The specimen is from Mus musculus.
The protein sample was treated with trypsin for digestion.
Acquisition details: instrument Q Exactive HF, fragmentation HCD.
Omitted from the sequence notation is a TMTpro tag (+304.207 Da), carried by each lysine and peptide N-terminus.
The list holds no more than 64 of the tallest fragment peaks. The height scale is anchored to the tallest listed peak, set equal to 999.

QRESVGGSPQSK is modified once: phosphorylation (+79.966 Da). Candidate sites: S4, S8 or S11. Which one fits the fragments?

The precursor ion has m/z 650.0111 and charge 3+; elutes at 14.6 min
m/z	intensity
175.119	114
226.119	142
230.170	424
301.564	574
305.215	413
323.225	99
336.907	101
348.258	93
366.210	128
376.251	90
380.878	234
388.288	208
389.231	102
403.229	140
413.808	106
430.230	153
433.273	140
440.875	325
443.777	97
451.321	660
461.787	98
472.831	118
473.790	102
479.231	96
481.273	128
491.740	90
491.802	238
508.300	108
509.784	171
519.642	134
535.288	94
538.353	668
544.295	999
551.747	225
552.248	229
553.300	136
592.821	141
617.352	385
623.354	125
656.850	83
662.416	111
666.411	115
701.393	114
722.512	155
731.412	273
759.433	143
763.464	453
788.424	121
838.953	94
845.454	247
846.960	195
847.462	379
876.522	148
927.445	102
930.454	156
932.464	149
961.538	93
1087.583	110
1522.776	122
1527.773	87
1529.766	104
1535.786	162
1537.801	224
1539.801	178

The modification sits at S8, so the peptide is QRESVGGS(+79.97)PQSK. y2 at 538.353, y3 at 666.411 and y4 at 763.464 can be matched with the modification on S8, but not with it on S11. The ions b4^2 at 403.229, b7^2 at 509.784 and y5 at 930.454 fit S8 and not S4.

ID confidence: 0.99
Matched peaks: {"tag ion": 305.215, "b4^2": 403.229, "b1": 433.273, "y1": 451.321, "b6^2": 481.273, "b7^2": 509.784, "y2": 538.353, "b8-98^2": 544.295, "b9-98^2": 592.821, "prec-98^3": 617.352, "b10-98^2": 656.850, "y3": 666.411, "b3-17": 701.393, "y4": 763.464, "b4-17": 788.424, "y5": 930.454, "b6": 961.538, "b8-98": 1087.583}